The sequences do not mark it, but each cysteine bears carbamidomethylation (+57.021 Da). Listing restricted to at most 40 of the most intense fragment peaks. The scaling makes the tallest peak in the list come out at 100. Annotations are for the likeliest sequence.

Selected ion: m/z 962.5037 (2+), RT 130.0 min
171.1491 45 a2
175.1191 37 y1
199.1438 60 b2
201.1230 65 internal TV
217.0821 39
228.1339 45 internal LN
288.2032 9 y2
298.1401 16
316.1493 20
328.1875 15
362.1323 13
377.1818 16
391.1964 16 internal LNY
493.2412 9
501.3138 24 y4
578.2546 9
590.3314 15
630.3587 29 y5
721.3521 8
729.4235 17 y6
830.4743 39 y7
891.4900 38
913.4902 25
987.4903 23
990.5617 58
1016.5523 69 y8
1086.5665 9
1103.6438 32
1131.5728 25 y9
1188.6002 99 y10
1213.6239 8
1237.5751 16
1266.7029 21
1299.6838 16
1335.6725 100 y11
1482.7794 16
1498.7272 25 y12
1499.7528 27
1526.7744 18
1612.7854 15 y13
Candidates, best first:
* VVLNYFGDWTVENVLR (high, 99%)
Mods: none; Precursor mass error: +2.0 ppm; Cleavages seen: 13 of 15; Source protein: Interleukin 1 receptor accessory protein (il-1racp, Q70YG5); Position in protein: 318-333; Organism: Salmo salar
Probably co-isolated: VDLLDTYIVTSITVTNR, 2+, precursor 962.02. Ions: b3 328.1875 | y8 891.4900 | y9 990.5617 | y10 1103.6438 | y11 1266.7029 | y13 1482.7794

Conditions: Taxon: Salmo salar. Sample conditions: material: blood plasma. Enzymatic digestion was performed using trypsin. The mass spectrometer used for acquisition was Q Exactive.